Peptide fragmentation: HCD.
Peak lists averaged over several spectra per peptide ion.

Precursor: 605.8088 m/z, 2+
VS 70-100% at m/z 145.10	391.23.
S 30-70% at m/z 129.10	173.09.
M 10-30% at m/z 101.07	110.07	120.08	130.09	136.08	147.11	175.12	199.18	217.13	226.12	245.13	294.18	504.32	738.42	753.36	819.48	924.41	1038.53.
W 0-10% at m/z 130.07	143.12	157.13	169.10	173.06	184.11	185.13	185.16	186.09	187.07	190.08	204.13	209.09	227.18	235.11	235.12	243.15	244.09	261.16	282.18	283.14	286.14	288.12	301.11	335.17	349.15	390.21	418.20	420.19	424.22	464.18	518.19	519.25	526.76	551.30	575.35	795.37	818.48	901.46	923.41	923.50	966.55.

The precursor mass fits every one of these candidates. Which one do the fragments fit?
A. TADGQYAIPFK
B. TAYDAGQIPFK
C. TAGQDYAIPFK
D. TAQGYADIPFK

The answer is A, TADGQYAIPFK. A count of matched b and y ions gives 10 for A, 6 for B, 8 for C and 6 for D.

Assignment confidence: secure
Interpreted peaks: 101.07 (Imm-Q) | 120.08 (Imm-F) | 129.10 (y1-H2O) | 130.09 (y1-NH3) | 136.08 (Imm-Y) | 145.10 (a2) | 147.11 (y1) | 157.13 (AI-CO internal) | 173.06 (DG internal) | 173.09 (b2) | 185.13 (AI internal) | 186.09 (GQ internal) | 187.07 (AD internal) | 217.13 (PF-CO internal) | 235.11 (YA internal) | 244.09 (ADG internal) | 245.13 (PF internal) | 282.18 (AIP internal) | 288.12 (b3) | 294.18 (y2) | 301.11 (DGQ internal) | 349.15 (GQY internal) | 391.23 (y3) | 420.19 (GQYA internal) | 464.18 (DGQY internal) | 504.32 (y4) | 575.35 (y5) | 738.42 (y6) | 923.50 (y8) | 1038.53 (y9)